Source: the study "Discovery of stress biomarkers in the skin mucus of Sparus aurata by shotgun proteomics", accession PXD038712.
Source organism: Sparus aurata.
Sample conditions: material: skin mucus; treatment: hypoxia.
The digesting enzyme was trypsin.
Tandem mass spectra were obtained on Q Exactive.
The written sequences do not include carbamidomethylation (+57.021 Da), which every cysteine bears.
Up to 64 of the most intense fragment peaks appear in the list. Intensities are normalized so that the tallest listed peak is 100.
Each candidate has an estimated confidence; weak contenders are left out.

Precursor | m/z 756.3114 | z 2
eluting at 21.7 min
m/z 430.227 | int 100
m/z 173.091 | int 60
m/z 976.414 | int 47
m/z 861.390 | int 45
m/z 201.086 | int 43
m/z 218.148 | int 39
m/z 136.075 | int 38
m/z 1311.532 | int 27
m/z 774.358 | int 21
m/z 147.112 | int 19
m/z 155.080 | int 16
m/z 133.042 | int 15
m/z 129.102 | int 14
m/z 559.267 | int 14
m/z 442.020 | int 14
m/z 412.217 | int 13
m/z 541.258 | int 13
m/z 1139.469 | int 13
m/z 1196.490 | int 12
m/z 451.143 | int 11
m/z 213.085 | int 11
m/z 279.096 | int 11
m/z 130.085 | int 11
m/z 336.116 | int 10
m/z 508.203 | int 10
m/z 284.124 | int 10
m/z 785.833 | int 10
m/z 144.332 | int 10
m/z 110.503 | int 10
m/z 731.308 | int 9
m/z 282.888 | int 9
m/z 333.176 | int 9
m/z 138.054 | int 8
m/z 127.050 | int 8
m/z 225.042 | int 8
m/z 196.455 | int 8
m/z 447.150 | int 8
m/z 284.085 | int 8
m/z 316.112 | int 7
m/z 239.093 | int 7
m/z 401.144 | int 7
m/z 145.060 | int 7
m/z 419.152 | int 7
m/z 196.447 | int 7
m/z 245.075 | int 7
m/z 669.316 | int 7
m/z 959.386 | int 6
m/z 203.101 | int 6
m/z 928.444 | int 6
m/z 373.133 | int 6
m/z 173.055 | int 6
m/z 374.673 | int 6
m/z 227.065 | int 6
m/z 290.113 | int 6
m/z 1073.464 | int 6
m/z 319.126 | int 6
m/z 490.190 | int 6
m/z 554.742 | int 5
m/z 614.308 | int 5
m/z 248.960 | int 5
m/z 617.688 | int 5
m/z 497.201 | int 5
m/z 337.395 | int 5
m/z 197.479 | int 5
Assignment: EADKTDSEMGDGEK (90%)
Chemical formula: C58H94N16O29S | Calculated monoisotopic mass: 1510.6093 Da | Share of listed intensity explained: 21% | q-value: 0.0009 | From protein: SWI/SNF related BAF chromatin remodeling complex subunit C2 (SMARCC2, A0A671TG97) | Location: 813-826 | Taxon: Sparus aurata | Order not fixed by the main ion series: E1-A2, K4-D11, G12-E13
Annotated peaks: 129.102: y1-H2O; 130.085: y1-NH3; 147.112: y1; 173.091: a2; 201.086: b2; 316.112: b3; 333.176: y3; 1311.532: y12